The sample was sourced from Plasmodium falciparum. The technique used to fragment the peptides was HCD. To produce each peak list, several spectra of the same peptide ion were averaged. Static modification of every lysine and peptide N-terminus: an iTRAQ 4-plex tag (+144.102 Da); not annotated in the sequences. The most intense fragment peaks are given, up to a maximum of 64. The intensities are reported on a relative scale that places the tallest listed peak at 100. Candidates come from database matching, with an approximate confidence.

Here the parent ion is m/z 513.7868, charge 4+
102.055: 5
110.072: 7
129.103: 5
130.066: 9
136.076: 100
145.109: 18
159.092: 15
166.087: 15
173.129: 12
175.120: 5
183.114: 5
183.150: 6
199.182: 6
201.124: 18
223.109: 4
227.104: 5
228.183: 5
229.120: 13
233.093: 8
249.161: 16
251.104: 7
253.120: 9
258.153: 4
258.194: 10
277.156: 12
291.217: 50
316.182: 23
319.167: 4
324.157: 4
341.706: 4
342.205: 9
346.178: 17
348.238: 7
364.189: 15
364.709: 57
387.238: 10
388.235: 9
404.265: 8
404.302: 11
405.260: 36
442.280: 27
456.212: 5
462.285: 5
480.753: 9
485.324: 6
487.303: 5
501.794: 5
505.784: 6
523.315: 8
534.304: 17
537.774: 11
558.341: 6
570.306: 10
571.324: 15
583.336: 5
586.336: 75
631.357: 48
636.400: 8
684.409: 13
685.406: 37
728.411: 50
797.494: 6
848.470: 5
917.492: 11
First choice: IEQAVYSIYLPPENK
Match probability: 99%
Other candidates: none in contention
Modifications: only the fixed ones | Chemical formula: C90[13C]6H150N20[15N]2O27 | Calculated mass: 2051.1183 Da | Taxon: Plasmodium falciparum | Residues the ladder does not order: Q3-A4, S7-L10
Annotated peaks:
102.055  imm(E)
136.076  imm(Y)
145.109  intact tag
173.129  int. SI-CO
183.114  int. SI-H2O
201.124  int. SI
223.109  int. YS-CO
227.104  int. PE
233.093  int. YS-H2O
249.161  int. IY-CO
251.104  int. YS
258.194  b1
277.156  int. IY
291.217  y1
316.182  y4^2
324.157  int. PPE
346.178  int. YSI-H2O
364.189  int. YSI
364.709  y5^2
387.238  b2
388.235  y2-NH3
405.260  y2
487.303  a3
534.304  y3
558.341  a4
586.336  b4
631.357  y4
685.406  b5
728.411  y5
848.470  b6
917.492  b7-H2O